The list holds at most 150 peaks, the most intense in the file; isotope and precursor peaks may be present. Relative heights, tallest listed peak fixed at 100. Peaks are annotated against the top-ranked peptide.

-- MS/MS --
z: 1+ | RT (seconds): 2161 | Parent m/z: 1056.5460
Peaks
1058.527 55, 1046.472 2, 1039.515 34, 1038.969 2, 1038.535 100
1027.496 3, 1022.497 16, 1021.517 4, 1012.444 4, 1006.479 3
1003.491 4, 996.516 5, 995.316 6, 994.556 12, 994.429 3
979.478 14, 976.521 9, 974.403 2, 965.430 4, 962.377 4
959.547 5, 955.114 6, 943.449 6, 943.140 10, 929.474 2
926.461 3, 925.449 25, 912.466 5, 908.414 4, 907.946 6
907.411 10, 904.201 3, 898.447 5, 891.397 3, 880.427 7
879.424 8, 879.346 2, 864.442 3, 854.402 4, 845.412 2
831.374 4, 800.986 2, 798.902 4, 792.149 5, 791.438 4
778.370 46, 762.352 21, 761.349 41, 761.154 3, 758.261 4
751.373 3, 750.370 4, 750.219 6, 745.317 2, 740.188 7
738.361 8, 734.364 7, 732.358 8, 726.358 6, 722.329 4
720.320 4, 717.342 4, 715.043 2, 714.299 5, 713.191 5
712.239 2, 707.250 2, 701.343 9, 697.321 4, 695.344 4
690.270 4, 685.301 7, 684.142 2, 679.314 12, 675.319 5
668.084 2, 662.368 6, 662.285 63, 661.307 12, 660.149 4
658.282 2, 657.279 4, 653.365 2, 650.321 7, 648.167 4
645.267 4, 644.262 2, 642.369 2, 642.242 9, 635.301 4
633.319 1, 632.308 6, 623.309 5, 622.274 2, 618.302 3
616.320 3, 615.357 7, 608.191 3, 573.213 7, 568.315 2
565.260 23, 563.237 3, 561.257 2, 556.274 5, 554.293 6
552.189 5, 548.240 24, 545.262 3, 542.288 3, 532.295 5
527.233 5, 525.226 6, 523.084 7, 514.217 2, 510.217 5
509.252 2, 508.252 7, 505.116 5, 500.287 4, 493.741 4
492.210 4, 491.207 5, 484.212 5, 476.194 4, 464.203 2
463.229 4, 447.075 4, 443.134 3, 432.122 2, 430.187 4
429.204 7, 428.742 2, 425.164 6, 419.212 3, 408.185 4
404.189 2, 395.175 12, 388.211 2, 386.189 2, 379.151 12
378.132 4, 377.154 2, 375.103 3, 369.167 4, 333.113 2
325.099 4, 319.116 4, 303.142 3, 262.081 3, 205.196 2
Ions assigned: y6 (662.368), y7 +E (791.438), b3 +QHE (395.175), b4 +L (508.252), b5 +G (565.260), b6 +N (679.314), b7 +V (778.370), b8 +F (925.449), y5-17 (532.295), b4-17 (491.207), b5-17 (548.240), b6-18 (661.307), b6-17 (662.285), b7-17 (761.349), b8-18 (907.411), precursor-18 (1038.535), precursor-17 (1039.515), b4+i (509.252), b7-17+i (762.352), b8-18+i (908.414), b8+i (926.461)
Leading candidate: QHELGNVFL, confident
Mods: none
Elemental formula: C48H73N13O14
Precursor error: -1.2 ppm
Explained intensity: 42%
From protein: Phosphatidylinositol 3,4,5-trisphosphate-dependent Rac exchanger 1 protein (PREX1, Q8TCU6)
Location: 128-136
Neutral mass: 1055.539 Da
Order taken from the database: Q1-H2

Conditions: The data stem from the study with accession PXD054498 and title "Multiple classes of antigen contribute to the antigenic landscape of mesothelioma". Species of origin: Homo sapiens. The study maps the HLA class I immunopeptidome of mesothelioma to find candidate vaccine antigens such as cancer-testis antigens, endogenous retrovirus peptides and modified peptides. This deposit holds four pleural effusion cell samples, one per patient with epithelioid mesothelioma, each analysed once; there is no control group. Conditions of this sample: material: pleural effusion cells; clinical group: epithelioid malignant pleural mesothelioma; extract: HLA class I peptides (W6/32 immunoprecipitation). The samples were not digested with a protease. MS/MS acquired on Bruker Daltonics timsTOF series.